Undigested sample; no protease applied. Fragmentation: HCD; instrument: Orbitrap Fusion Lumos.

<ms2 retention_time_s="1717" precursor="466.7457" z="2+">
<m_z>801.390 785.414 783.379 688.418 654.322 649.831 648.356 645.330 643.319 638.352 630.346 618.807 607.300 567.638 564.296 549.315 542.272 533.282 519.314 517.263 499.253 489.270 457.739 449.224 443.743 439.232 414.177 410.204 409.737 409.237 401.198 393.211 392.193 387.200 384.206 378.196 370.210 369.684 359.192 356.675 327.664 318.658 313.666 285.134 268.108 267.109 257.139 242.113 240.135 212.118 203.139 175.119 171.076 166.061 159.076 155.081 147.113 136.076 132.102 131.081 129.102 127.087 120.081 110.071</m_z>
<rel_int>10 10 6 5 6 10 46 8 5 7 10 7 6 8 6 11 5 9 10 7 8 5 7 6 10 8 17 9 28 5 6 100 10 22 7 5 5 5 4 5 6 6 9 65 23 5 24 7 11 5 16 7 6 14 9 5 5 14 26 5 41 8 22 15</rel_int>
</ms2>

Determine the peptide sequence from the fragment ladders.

From precursor m/z 466.7457 and charge 2+, the neutral mass comes to 931.477 Da.

y ions: C-terminus first, starting mass water plus a proton (19.018):
y1 132.102: +113.084 = L/I
y2 203.139: +71.037 = A
y? 519.314: +316.175 = a gap, left open
y? 648.356: +129.042 = E
y? 785.414: +137.058 = H
Whole peptide (MH+) minus the last y ion: 147.07 = F

b series, N-terminal residue first, counted from a proton (1.007):
b2 285.134: +284.127 = a mass that would fit F + H
b3 414.177: +129.043 = E
b4 542.272: +128.095 = K
b5 643.319: +101.047 = T
b7 801.390: +158.071 = a mass that would fit A + S, or G + T
What remains between the final b ion and the whole peptide (MH+, less water)? 113.08 = L/I

Across the two ladders, b 643.319 to the complement of y 203.139: 87.03 = S

The peptide that matches is FHEKTSAL, with a calculated mass of 931.476 Da. Telling L from I takes more than these masses.

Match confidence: secure
Peak annotations: 110.071 -> immonium H | 120.081 -> immonium F | 131.081 -> int(SA-CO) | 132.102 -> y1 | 159.076 -> int(SA) | 203.139 -> y2 | 257.139 -> a2 | 267.109 -> int(HE) | 285.134 -> b2 | 356.675 -> b6-H2O^2 | 359.192 -> int(EKT) | 384.206 -> y7-H2O^2 | 392.193 -> b7-H2O^2 | 393.211 -> y7^2 | 401.198 -> b7^2 | 414.177 -> b3 | 457.739 -> p-H2O^2 | 519.314 -> y5 | 542.272 -> b4 | 630.346 -> y6-H2O | 643.319 -> b5 | 648.356 -> y6 | 783.379 -> b7-H2O | 785.414 -> y7 | 801.390 -> b7